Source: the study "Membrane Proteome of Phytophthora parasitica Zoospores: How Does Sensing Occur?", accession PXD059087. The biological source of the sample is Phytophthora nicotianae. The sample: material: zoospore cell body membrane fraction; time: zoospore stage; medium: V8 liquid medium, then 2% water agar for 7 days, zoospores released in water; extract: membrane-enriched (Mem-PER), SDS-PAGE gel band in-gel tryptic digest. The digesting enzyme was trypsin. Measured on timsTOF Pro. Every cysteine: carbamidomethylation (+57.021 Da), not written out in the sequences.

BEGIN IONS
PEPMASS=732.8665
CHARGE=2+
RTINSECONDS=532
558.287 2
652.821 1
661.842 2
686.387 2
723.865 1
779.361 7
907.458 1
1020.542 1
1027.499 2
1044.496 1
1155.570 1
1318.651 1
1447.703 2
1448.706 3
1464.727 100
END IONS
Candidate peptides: {"AASSQIKPEDQYK": 0.99}
Formula: C63H101N17O23
Calculated monoisotopic mass: 1463.7256 Da
Precursor error: -4.9 ppm
Share of listed intensity explained: 14%
Precursor neutral mass: 1463.718 Da
Cleavage: one end was not made by the enzyme
Residues whose order the peaks leave open: S3-Q5, P8-Q11, Y12-K13
Peak annotations: 558.29 b6, 661.84 y11++, 686.39 b7, 723.87 precursor-H2O++, 779.36 y6, 907.46 y7, 1020.54 y8, 1155.57 b11